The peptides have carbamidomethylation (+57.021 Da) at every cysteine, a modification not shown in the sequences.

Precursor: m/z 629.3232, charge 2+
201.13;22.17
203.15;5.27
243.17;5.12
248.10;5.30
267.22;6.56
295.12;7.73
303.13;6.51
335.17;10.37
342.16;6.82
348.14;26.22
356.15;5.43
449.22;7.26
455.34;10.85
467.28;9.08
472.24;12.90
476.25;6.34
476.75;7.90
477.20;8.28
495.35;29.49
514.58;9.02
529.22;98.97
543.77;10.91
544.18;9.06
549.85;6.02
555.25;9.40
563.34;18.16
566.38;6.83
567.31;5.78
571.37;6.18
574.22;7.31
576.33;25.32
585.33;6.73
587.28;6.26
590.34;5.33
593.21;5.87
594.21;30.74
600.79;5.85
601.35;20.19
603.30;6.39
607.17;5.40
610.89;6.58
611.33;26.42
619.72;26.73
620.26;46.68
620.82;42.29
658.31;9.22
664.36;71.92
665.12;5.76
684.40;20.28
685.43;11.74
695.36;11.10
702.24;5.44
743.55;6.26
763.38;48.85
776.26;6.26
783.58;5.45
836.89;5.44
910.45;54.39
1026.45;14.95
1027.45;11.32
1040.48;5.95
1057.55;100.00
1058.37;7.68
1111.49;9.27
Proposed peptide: TVFFVTNNSTK
Est. probability: 99%
Alternatives: none found
Modified residues: none; Calculated monoisotopic mass: 1256.6401 Da; Precursor error: -6.6 ppm; Matched intensity: 61%; Bond coverage: 9 of 10; Protein's organism: Prymnesium parvum; Measured neutral mass: 1256.632 Da; Residues whose order the peaks leave open: T1-V2
Assigned peaks: y2 (248.10), y3 (335.17), y4 (449.22), y5 (563.34), y6 (664.36), y7 (763.38), y8 (910.45), y9 (1057.55), y9^2 (529.22), b2 (201.13), b3 (348.14), b4 (495.35), b5 (594.21), b6 (695.36), b10 (1111.49), y9-NH3 (1040.48), b4-H2O (477.20), b5-H2O (576.33), a4 (467.28), a5 (566.38), parent-H2O^2 (620.26), y9 iso1 (1058.37)

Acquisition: The sample under study is from Prymnesium parvum. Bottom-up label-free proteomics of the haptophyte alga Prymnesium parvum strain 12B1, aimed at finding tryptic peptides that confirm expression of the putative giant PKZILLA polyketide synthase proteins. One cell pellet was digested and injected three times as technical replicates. Conditions of this sample: strain: 12B1; material: lyophilized cell pellet; extract: tryptic peptides (urea/SDS lysate). The protease used was trypsin. Measured on Orbitrap Fusion (CID). Fragment masses are of low resolution, good to about 0.5 m/z.